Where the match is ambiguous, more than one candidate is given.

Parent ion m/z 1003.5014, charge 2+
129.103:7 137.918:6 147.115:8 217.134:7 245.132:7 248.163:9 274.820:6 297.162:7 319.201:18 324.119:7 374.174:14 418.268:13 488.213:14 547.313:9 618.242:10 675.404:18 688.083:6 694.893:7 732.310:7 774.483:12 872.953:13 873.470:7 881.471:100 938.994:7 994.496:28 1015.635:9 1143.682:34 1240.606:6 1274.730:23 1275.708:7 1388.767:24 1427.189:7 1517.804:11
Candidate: EDPFENMGAQLVKEVATK (99%)
Modified residues: none
Calculated mass: 2004.9826 Da
Precursor error: +2.8 ppm
Matched intensity: 85%
Bonds covered: 14 of 17
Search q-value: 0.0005
From protein: Chaperonin GroEL (groEL, A0A8S0XW11)
Species: Acididesulfobacillus acetoxydans
Cleavage: one end was not made by the enzyme
Fragment annotation: y1 = 147.115; y2 = 248.163; y3 = 319.201; y4 = 418.268; y5 = 547.313; y6 = 675.404; y7 = 774.483; y9 = 1015.635; y11 = 1143.682; y12 = 1274.730; y13 = 1388.767; y13++ = 694.893; y14 = 1517.804; y16++ = 881.471; y17++ = 938.994; b5 = 618.242; y1-H2O = 129.103; y16-NH3++ = 872.953; b3-H2O = 324.119; precursor-H2O++ = 994.496; internal-PF-CO = 217.134; internal-PF = 245.132; internal-PFE = 374.174

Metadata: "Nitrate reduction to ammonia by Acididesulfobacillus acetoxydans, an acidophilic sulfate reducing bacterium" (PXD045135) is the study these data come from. Organism of origin: Acididesulfobacillus acetoxydans. Protease: trypsin. The fragmentation method was HCD, and the measurements were made on Orbitrap Exploris 480.